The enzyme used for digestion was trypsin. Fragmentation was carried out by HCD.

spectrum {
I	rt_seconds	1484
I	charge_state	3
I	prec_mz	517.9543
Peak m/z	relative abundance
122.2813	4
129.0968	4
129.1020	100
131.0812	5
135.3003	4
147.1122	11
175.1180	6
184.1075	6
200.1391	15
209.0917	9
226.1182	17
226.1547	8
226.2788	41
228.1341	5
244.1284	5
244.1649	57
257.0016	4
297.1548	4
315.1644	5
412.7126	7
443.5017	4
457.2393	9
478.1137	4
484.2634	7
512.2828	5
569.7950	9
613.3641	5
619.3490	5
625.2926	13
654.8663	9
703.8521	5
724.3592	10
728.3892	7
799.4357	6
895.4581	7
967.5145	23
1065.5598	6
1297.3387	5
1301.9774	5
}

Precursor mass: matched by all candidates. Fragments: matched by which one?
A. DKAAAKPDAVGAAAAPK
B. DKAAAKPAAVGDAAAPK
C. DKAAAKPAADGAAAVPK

The answer is C, DKAAAKPAADGAAAVPK. Matches (b and y ions) = 9 for A, 11 for B and 13 for C.

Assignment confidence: near certain, 99%
Fragment assignments:
147.11 → y1
244.16 → y2
613.36 → y7
728.39 → y8
799.44 → y9
967.51 → y11
484.26 → y11^2+
619.35 → y14^2+
654.87 → y15^2+
244.13 → b2
315.16 → b3
457.24 → b5
569.80 → b13^2+
129.10 → y1-18
226.15 → y2-18
226.12 → b2-18
297.15 → b3-18
512.28 → precursor-17^3+
200.14 → internal KA